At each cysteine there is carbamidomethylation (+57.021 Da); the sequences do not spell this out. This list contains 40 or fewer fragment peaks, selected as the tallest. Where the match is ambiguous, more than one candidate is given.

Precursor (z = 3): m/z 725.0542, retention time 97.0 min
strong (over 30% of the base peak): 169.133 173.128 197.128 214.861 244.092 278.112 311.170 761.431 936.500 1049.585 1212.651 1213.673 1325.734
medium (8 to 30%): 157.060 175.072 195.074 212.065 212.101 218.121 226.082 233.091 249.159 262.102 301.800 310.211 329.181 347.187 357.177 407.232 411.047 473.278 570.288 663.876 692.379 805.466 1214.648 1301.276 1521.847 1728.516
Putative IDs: {"SSSIYNPVIYIMLNKQFR": "99%"}
Mods: none
Chemical formula: C100H157N25O27S
Calculated mass: 2172.1401 Da
Share of listed intensity explained: 66%
Protein match: Rhodopsin (Rho, P15409)
Residues whose order the peaks leave open: I4-N6, P7-V8, N14-R18
Fragment ions:
1212.651,y9
936.500,y7
244.092,b3-H2O
1049.585,y8
1325.734,y10
197.128,int PV
169.133,int PV-CO
278.112,int YN
761.431,y12^2
311.170,int NPV
1521.847,y12
692.379,y5
310.211,int PVI
805.466,y6
157.060,b2-H2O
175.072,b2
357.177,b4-H2O
262.102,b3
212.101,int NP

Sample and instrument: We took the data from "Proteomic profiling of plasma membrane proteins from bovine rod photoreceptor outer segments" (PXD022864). The study's record names Bos taurus and Mus musculus. Conditions of this sample: material: retina serial section; section number: 5. Cleavage enzyme: trypsin. Instrument: Q Exactive HF (fragmentation by HCD).